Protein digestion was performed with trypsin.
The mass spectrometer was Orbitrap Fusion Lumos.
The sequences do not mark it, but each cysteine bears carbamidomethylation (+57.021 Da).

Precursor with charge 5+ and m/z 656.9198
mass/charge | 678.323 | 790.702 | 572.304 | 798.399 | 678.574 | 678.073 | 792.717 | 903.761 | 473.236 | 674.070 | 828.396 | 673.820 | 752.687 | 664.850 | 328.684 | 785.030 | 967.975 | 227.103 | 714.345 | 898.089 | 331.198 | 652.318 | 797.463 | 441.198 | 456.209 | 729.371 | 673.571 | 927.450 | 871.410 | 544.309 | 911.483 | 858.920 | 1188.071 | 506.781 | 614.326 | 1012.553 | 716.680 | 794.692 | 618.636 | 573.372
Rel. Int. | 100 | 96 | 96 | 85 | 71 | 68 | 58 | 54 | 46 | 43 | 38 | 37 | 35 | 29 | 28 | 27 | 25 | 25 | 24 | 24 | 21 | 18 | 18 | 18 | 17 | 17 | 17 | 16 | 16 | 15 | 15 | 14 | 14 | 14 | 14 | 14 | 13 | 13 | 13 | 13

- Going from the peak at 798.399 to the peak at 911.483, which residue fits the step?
  A gap of 113.084 fits leucine or isoleucine (L/I), residue mass 113.084.

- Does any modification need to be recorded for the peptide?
  Nope.

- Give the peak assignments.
  y5 = 573.372, y7 +SH = 797.463, y9 +SQ = 1012.553, y9++ = 506.781, y11++ +SQ = 614.326, y12++ +T = 664.850, y13++ +E = 729.371, y15++ +CV = 858.920, y16++ +H = 927.450, y16+++ = 618.636, y17+++ +T = 652.318, y19+++ +DW = 752.687, y20+++ +N = 790.702, y21+++ +I = 828.396, y22+++ +E = 871.410, y23+++ +P = 903.761, b4 = 473.236, b5 +V = 572.304, b7 +PE = 798.399, b8 +I = 911.483, b12++ = 714.345, b4-NH3 = 456.209, a5 = 544.309, internal PE = 227.103

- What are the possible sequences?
  KTDQVPEINDWTHCVETSQSQSHTLAIR (confident, 99%)

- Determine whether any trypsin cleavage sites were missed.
  The sequence shows 1: after K1.

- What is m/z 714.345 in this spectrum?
  You are looking at b12++ at m/z 714.345, which corresponds to the first 12 residues (KTDQVPEINDWT), charge 2+.

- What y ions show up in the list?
  y5, y7, y9, y11, y12, y13, y15, y16, y17, y19, y20, y21, y22 and y23.